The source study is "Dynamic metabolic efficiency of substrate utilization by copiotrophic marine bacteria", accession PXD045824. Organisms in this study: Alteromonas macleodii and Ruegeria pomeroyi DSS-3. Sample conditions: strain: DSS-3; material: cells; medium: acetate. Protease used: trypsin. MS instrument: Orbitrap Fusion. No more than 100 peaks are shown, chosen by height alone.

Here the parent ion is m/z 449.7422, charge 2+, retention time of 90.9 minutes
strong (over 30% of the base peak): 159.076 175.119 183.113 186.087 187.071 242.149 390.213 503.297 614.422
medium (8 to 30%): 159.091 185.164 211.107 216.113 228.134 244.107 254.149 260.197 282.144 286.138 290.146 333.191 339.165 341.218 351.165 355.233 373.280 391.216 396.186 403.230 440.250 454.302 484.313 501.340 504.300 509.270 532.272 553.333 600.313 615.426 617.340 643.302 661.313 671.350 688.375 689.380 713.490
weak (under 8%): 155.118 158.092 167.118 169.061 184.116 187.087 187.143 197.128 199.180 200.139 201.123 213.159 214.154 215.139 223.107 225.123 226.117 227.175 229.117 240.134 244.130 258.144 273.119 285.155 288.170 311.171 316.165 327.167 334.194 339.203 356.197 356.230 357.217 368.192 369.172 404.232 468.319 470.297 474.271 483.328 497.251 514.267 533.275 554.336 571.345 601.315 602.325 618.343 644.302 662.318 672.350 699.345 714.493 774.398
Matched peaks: 333.191 y2 +WK, 390.213 y3 +G, 503.297 y4 +L, 617.340 y5 +N, 688.375 y6 +A, 211.107 b2 +(pyro)-QV, 282.144 b3 +A, 396.186 b4 +N, 509.270 b5 +L, 316.165 y2-NH3, 600.313 y5-NH3, 671.350 y6-NH3, 183.113 a2, 254.149 a3, 368.192 a4, 285.155 int. VAN, 159.091 imm. W, 184.116 a2 iso1, 334.194 y2 iso1, 391.216 y3 iso1, 504.300 y4 iso1, 601.315 y5-NH3 iso1, 618.343 y5 iso1, 672.350 y6-NH3 iso1, 689.380 y6 iso1
Candidate sequences:
1) (pyro)-QVANLGWK | almost certain
Chemical formula: C42H63N11O11 | Calculated monoisotopic mass: 897.4709 Da | Mass error: -1.1 ppm | Intensity explained: 37% | Cleavages seen: 5 of 7 | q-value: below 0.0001 | Protein match: Large ribosomal subunit protein uL4 (rplD, Q5LLU7) | Taxon: Ruegeria pomeroyi | Order taken from the database: Q1-V2, W7-K8
Apparently also in the isolation window: DAVLQLIK, 2+, precursor 450.28. Ions: 187.071 b2, 260.197 y2, 286.138 b3, 373.280 y3, 501.340 y4, 614.422 y5, 713.490 y6